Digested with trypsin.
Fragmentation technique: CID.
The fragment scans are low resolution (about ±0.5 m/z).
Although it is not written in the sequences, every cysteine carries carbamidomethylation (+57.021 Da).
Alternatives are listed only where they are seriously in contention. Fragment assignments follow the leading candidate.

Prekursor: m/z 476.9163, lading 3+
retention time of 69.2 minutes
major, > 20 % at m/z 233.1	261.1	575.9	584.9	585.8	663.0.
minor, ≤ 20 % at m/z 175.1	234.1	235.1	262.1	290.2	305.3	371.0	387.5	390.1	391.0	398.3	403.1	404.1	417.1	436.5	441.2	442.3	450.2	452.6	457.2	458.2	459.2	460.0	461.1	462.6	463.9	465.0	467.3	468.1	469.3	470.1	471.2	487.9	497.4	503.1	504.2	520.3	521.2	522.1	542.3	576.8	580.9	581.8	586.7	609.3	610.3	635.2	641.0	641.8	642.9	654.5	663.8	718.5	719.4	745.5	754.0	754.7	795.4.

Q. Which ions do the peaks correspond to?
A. {"a_2": 233.1, "b_2": 261.1, "y_5++": 305.3, "y_6++": 398.3, "b_7++": 459.2, "y_7++": 463.9, "y_8++": 520.3, "y_9++": 584.9, "y_5": 609.3, "b_10++ or y_10++": 641.8, "y_6": 795.4}

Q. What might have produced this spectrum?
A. {"FLELMWPHLDK": 0.99}

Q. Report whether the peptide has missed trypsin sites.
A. Count: 0.

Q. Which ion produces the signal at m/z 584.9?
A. The ion y_9++ gives the peak at m/z 584.9; it corresponds to the last 9 residues (ELMWPHLDK), charge 2+.

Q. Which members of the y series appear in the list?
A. y5, y6, y7, y8 and y9.

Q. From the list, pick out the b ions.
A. b2 and b7.